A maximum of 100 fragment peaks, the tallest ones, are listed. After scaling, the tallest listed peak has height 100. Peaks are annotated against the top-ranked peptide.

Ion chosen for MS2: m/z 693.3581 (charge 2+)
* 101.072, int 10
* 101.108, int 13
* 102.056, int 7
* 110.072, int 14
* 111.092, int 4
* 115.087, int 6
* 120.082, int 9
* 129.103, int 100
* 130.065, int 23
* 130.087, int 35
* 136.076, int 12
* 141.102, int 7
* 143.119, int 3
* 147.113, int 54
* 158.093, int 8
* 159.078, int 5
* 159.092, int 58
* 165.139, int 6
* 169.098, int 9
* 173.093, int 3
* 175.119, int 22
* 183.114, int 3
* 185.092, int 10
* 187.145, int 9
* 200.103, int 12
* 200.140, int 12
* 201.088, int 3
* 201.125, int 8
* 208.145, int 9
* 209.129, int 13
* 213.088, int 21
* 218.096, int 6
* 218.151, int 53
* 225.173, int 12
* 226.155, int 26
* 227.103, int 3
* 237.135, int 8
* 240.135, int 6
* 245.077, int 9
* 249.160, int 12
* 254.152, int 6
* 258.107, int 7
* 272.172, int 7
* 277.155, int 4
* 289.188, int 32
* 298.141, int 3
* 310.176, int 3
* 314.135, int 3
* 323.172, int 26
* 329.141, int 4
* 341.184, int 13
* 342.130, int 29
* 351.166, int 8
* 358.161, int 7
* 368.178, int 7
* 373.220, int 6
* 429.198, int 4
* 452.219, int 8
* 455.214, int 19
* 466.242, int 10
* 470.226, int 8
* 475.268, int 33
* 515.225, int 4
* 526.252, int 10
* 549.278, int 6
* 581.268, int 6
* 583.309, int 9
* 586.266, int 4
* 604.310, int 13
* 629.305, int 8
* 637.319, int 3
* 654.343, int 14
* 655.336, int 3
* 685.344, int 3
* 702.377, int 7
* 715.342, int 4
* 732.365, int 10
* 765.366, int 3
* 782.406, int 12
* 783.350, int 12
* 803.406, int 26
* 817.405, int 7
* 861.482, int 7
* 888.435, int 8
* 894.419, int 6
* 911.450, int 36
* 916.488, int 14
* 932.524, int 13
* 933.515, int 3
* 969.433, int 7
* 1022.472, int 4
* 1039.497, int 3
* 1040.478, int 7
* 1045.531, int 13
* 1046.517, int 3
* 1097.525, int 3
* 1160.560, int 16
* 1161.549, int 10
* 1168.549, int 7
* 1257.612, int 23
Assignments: 147.113 y1+, 218.151 y2+, 289.188 y3+, 475.268 y4+, 604.310 y5+, 732.365 y6+, 803.406 y7+, 916.488 y8+, 1045.531 y9+, 1160.560 y10+, 1257.612 y11+, 629.305 y11++, 226.155 b2+, 341.184 b3+, 470.226 b4+, 583.309 b5+, 654.343 b6+, 782.406 b7+, 911.450 b8+, 1097.525 b9+, 129.103 y1-H2O+, 130.087 y1-NH3+, 200.140 y2-H2O+, 201.125 y2-NH3+, 715.342 y6-NH3+, 208.145 b2-H2O+, 209.129 b2-NH3+, 323.172 b3-H2O+, 452.219 b4-H2O+, 637.319 b6-NH3+, 894.419 b8-NH3+, 101.108 a1+, 185.092 internal PD-CO, 200.103 internal AQ, 213.088 internal PD, 245.077 internal DE, 258.107 internal QE, 342.130 internal PDE, 358.161 internal DEL, 429.198 internal DELA, 455.214 internal PDEL, 515.225 internal AQEW, 526.252 internal PDELA, 101.072 imm. Q, 102.056 imm. E, 159.092 imm. W
ID: KPDELAQEWAAK
Certainty: 99%
Also possible: none in contention
Calculated monoisotopic mass: 1384.6987 Da | Precursor error: +2.1 ppm | Matched intensity: 69% | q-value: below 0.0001 | Protein match: arginine--tRNA ligase (NCU08195, Q7S3P2) | Location: 181-192 | Order not fixed by the main ion series: none

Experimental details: Sample: Neurospora crassa. The sample: strain: FGSC 2489; genotype: wild type; medium: Vogel's salts, pre-grown on 2% sucrose; treatment: cellobiose; dose: 0.5%; time: 2 minute. Proteins were proteolysed with trypsin. The spectra were recorded on Q Exactive.